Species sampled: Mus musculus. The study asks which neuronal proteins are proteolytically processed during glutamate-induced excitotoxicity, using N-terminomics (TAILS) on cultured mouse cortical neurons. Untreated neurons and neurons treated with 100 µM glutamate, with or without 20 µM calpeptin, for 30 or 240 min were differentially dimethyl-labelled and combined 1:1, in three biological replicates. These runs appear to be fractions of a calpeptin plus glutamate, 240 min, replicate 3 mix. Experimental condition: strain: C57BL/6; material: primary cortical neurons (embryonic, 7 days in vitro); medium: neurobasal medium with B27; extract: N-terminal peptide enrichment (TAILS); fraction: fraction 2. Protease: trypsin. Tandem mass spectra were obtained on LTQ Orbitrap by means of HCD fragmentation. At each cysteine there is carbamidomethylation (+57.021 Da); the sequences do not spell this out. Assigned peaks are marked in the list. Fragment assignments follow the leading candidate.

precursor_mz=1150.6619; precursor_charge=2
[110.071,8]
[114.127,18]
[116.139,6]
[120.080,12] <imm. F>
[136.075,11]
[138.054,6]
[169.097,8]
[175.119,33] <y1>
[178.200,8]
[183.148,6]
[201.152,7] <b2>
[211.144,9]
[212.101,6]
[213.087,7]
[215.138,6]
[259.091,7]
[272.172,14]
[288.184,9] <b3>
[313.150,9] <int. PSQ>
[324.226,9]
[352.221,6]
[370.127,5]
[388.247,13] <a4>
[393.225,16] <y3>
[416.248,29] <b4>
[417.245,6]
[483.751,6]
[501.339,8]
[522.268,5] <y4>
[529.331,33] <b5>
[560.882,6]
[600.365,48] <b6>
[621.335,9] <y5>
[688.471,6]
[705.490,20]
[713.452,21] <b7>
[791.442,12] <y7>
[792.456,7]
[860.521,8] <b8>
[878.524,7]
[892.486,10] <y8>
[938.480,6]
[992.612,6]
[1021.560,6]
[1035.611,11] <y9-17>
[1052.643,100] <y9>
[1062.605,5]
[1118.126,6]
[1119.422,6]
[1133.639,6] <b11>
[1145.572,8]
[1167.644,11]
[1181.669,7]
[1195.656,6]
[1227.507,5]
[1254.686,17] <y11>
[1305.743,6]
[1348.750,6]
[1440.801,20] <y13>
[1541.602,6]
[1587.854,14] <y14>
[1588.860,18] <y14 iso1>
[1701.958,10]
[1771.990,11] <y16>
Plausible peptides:
1. [Dimethyl:2H(4)]-APSQLALFSVSDK[Dimethyl:2H(4)]TGLVEFAR (90%)
Calculated monoisotopic mass: 2299.3027 Da; Precursor error: +2.8 ppm; Matched intensity: 61%; Bonds covered: 16 of 20; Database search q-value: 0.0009; Protein's organism: Mus musculus